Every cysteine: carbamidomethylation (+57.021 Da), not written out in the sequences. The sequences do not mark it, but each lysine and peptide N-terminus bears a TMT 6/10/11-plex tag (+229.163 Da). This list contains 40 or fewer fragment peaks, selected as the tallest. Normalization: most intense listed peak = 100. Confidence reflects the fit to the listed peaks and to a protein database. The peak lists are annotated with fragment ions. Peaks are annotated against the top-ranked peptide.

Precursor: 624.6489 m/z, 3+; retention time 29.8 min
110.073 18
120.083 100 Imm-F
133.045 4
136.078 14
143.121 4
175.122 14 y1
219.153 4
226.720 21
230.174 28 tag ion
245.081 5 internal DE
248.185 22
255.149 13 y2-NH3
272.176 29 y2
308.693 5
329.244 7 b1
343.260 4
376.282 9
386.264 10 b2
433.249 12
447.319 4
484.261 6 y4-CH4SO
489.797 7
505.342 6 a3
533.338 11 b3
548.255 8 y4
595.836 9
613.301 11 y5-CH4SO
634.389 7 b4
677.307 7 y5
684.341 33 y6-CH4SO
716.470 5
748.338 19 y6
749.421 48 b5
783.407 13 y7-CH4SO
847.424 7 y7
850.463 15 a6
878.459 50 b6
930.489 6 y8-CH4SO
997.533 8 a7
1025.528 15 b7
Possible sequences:
1. VGFTDEFVAEM[+15.9949]EPR (confidence 99%)
Modifications: oxidation on M11
Chemical formula: C80[13C]4H127N18[15N]O27S
Error: +14.7 ppm
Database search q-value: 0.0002
Neutral mass: 1870.925 Da
Order not shown by the fragments: M11-E12

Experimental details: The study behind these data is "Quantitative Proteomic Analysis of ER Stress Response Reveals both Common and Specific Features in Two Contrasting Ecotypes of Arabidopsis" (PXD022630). The specimen is from Arabidopsis thaliana. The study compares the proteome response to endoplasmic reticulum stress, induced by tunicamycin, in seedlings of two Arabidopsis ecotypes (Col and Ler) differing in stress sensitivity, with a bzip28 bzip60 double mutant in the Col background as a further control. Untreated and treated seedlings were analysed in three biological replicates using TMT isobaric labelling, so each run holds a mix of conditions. Sample details: material: whole seedlings. Protease used: trypsin. Instrument: Q Exactive, HCD.